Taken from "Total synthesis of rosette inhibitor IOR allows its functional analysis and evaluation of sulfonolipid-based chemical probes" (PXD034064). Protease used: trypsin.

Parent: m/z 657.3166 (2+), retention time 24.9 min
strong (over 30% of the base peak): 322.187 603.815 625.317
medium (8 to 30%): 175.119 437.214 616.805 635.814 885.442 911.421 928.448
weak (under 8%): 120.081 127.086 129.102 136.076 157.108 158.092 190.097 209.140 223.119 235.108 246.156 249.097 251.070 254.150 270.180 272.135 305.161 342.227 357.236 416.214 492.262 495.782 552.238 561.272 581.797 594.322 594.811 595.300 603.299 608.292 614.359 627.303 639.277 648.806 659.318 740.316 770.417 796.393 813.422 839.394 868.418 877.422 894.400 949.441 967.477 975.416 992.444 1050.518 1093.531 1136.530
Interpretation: RM[+15.9949]K[+43.0058]VTSDDFR
Certainty: 0.75
Alternative assignments: [+43.0058]-RM[+15.9949]KVTSDDFR, probability 0.15
From protein: 26S proteasome subunit ATPase 4 (PTSG_09444, F2UMM8)
Protein's organism: Salpingoeca rosetta
Annotation for the first candidate: 175.12 y1 | 322.19 y2 | 437.21 y3 | 552.24 y4 | 639.28 y5 | 740.32 y6 | 839.39 y7 | 877.42 b7 | 992.44 b8 | 157.11 y1-H2O | 158.09 y1-NH3 | 305.16 y2-NH3 | 1093.53 y9-CH4SO | 813.42 b7-CH4SO | 928.45 b8-CH4SO | 975.42 b8-NH3 | 625.32 parent-CH4SO 2+ | 648.81 parent-NH3 2+ | 120.08 imm. F